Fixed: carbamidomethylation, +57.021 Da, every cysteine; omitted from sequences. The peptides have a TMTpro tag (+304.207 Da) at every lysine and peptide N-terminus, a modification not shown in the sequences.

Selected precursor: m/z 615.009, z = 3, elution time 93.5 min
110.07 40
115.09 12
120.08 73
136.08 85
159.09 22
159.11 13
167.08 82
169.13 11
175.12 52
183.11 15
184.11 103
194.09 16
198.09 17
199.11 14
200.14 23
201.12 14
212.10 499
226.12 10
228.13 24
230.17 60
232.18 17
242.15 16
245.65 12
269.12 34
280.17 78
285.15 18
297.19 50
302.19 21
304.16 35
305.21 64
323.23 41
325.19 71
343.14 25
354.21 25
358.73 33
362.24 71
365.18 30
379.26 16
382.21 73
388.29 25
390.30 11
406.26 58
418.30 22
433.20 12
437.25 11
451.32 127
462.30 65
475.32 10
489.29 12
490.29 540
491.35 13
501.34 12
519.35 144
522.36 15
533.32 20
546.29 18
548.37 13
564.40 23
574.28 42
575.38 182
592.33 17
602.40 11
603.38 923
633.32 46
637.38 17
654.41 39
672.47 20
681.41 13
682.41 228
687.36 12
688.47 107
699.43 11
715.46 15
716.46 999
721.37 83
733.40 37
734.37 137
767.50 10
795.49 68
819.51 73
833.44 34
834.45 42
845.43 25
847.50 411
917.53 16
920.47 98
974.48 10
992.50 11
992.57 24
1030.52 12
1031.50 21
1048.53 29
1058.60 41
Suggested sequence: TLYLQSVTSIEER
Estimated confidence: 99%
PTMs: only the fixed ones | Calculated monoisotopic mass: 1842.0059 Da | Cleavages seen: 12 of 12 | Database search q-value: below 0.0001 | Protein: NEDD8-activating enzyme E1 catalytic subunit (Uba3, Q8C878) | Measured neutral mass: 1842.005 Da | Stretches of unproven order: none
Labelled peaks: b3 682.41 | b2 519.35 | y6 734.37 | y8 920.47 | imm(Y) 136.08 | b4 795.49 | whole tag 305.21 | b1 406.26 | y1 175.12 | y5 633.32 | a3 654.41 | y2 304.16 | y7 833.44 | y9 1048.53 | b6-H2O 992.57 | y9-NH3 1031.50 | y4 546.29 | a2 491.35 | b2-H2O 501.34 | y9-H2O 1030.52 | y3 433.20 | a4 767.50

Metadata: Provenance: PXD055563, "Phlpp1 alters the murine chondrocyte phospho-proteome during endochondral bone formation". Source organism: Mus musculus. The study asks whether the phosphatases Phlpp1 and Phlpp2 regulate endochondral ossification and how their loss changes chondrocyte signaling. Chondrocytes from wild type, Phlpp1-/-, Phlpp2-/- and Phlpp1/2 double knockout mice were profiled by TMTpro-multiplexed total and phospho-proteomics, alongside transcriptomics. Sample conditions: material: chondrocytes; extract: total protein (unenriched); fraction: 06. Protein digestion was performed with trypsin. The mass spectrometer was Orbitrap Fusion Lumos.